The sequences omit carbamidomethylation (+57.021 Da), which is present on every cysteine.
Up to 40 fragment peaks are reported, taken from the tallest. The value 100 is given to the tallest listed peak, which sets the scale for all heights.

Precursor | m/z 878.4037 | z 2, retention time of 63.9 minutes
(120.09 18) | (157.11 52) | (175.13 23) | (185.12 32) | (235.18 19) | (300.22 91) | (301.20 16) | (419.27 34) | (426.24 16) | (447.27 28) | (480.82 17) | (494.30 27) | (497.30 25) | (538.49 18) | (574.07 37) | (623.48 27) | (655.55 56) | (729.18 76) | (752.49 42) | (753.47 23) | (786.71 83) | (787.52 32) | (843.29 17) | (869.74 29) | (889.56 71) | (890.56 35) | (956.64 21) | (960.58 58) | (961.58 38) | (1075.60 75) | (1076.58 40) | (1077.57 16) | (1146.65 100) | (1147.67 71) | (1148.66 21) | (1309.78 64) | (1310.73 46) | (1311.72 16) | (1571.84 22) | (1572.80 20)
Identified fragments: y1 (175.13), y4 (494.30), y5 (623.48), y6 (752.49), y7 (889.56), y8 (960.58), y8++ (480.82), y9 (1075.60), y9++ (538.49), y10 (1146.65), y10++ (574.07), y11 (1309.78), y11++ (655.55), y12++ (729.18), y13 (1571.84), y13++ (786.71), y14++ (843.29), b2 (185.12), b3 (300.22), b4 (447.27), a2 or y1-H2O (157.11), precursor-H2O++ (869.74), imm F (120.09), y6 13C (753.47), y7 13C (890.56), y8 13C (961.58), y9 13C (1076.58), y10 13C (1147.67), y11 13C (1310.73), y13 13C (1572.80)
Sequences that fit:
  AIDFYADAHEEFTAR - 0.99
Mods: none | Molecular formula: C79H110N20O26 | Calculated monoisotopic mass: 1754.7900 Da | Precursor mass error: +1.6 ppm | Bonds covered: 12 of 14 | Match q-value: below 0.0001 | From protein: Uncharacterized protein (TGME49_246940, A0A125YH80) | Protein positions: 351-365 | Taxon: Toxoplasma gondii | Measured neutral mass: 1754.793 Da

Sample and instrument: Species: Toxoplasma gondii. Proteolysis was carried out with trypsin. Instrument: Orbitrap Eclipse. Fragments were measured at unit resolution, so match them within 0.5 m/z.